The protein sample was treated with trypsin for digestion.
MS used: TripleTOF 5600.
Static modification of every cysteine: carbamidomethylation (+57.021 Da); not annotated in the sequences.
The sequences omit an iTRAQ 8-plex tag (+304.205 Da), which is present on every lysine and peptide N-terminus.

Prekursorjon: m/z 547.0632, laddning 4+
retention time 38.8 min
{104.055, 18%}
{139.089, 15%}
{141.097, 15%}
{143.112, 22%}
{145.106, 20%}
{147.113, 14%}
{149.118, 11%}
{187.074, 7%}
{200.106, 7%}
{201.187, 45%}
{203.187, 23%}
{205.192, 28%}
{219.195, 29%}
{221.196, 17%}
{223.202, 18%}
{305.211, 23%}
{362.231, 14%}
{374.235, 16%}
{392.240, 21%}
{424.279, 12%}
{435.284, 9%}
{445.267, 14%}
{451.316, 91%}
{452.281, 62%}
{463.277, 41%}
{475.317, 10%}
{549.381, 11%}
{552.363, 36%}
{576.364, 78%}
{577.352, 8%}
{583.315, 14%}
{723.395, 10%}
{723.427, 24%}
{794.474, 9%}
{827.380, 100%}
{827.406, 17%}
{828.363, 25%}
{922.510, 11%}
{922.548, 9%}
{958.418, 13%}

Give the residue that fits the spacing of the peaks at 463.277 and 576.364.
The gap amounts to 113.087; the matching residue is leucine or isoleucine (L/I) at residue mass 113.084.

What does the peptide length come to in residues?
Length: 15 residues.

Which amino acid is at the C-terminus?
Residue: lysine (K).

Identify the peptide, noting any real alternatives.
SALFAQLNQGEGITK, probability 0.99

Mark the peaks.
{"305.211": "tag ion", "392.240": "b1+", "435.284": "a2+", "445.267": "b2-H2O+", "451.316": "y1+", "463.277": "b2+", "552.363": "y2+", "576.364": "b3+", "723.395": "y11-NH3++", "723.427": "b4+", "794.474": "b5+", "922.548": "b6+"}

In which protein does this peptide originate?
Adenylyl cyclase-associated protein (CAP2, A0ABI7YY55), residues 377 to 391.

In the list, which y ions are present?
y1 and y2.